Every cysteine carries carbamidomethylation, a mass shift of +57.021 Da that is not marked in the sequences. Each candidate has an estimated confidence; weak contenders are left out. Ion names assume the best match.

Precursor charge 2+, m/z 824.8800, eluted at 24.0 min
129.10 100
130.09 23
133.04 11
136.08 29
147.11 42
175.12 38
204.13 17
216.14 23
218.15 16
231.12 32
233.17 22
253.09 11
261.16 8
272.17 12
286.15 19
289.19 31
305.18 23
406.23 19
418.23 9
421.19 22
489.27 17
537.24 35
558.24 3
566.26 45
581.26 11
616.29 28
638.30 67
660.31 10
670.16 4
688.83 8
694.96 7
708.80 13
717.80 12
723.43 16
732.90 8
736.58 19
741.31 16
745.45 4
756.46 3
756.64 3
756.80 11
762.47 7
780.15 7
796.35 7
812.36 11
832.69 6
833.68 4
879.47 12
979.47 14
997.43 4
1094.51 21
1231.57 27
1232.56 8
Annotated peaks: 147.11 -> y(1) +K | 218.15 -> y(2) +A | 289.19 -> y(3) +A | 418.23 -> y(4) +E | 489.27 -> y(5) +A | 979.47 -> y(10) | 1094.51 -> y(11) +D | 1231.57 -> y(12) +H | 616.29 -> y(12)++ | 741.31 -> b(7) | 812.36 -> b(8) +A | 997.43 -> b(10) +NA | 129.10 -> y(1)-H2O | 130.09 -> y(1)-NH3 | 537.24 -> b(5)-H2O | 136.08 -> Imm-Y
Best candidate: SDSKHDAANAYAEAAK
Match confidence: 99%
Lower-ranked matches: nothing close
Modifications: none
Calculated mass: 1647.7489 Da
Precursor mass error: -2.1 ppm
Measured neutral mass: 1647.745 Da

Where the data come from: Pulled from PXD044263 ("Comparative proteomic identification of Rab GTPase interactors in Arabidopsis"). The sample material stems from Arabidopsis thaliana. Digestion: trypsin. Acquired on Q Exactive.